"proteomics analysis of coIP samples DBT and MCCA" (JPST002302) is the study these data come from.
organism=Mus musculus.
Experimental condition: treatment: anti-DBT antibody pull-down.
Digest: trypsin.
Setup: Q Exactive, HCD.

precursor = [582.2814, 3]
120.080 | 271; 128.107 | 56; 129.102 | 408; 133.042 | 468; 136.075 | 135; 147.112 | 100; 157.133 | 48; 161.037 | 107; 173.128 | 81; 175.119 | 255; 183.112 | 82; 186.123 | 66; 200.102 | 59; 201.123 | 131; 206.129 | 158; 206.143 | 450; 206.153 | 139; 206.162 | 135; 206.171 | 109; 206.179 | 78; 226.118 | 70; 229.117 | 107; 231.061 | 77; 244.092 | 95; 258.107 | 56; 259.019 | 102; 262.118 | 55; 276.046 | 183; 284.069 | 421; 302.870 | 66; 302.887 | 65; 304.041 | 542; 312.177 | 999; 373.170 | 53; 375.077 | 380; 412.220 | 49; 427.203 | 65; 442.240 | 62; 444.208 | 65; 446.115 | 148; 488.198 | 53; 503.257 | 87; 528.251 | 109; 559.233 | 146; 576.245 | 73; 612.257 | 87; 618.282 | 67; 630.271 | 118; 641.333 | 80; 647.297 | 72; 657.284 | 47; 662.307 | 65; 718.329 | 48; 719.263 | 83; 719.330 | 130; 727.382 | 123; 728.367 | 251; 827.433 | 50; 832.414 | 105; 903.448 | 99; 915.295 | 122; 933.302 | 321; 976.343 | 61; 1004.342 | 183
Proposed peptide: LDDQANFNVSLTN[Deamidated]HR
Conf.: 0.99
Competing matches: n/a
Chemical formula: C73H113N23O27
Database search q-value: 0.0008
Organism: Mus musculus
Precursor neutral mass: 1743.822 Da
Order not shown by the fragments: L1-D2, D3-N6, F7-N8
Ion assignments:
120.080 | 271 Imm-F; 128.107 | 56 ?; 129.102 | 408 ?; 133.042 | 468 ?; 136.075 | 135 ?; 147.112 | 100 ?; 157.133 | 48 ?; 161.037 | 107 ?; 173.128 | 81 ?; 175.119 | 255 y1; 183.112 | 82 ?; 186.123 | 66 ?; 200.102 | 59 ?; 201.123 | 131 a2; 206.129 | 158 ?; 206.143 | 450 ?; 206.153 | 139 ?; 206.162 | 135 ?; 206.171 | 109 ?; 206.179 | 78 ?; 226.118 | 70 ?; 229.117 | 107 b2; 231.061 | 77 ?; 244.092 | 95 ?; 258.107 | 56 ?; 259.019 | 102 ?; 262.118 | 55 ?; 276.046 | 183 ?; 284.069 | 421 ?; 302.870 | 66 ?; 302.887 | 65 ?; 304.041 | 542 ?; 312.177 | 999 y2; 373.170 | 53 ?; 375.077 | 380 ?; 412.220 | 49 ?; 427.203 | 65 y3; 442.240 | 62 ?; 444.208 | 65 ?; 446.115 | 148 ?; 488.198 | 53 ?; 503.257 | 87 ?; 528.251 | 109 y4; 559.233 | 146 ?; 576.245 | 73 ?; 612.257 | 87 ?; 618.282 | 67 ?; 630.271 | 118 ?; 641.333 | 80 y5; 647.297 | 72 ?; 657.284 | 47 b6; 662.307 | 65 ?; 718.329 | 48 ?; 719.263 | 83 ?; 719.330 | 130 ?; 727.382 | 123 ?; 728.367 | 251 y6; 827.433 | 50 y7; 832.414 | 105 ?; 903.448 | 99 ?; 915.295 | 122 ?; 933.302 | 321 ?; 976.343 | 61 ?; 1004.342 | 183 ?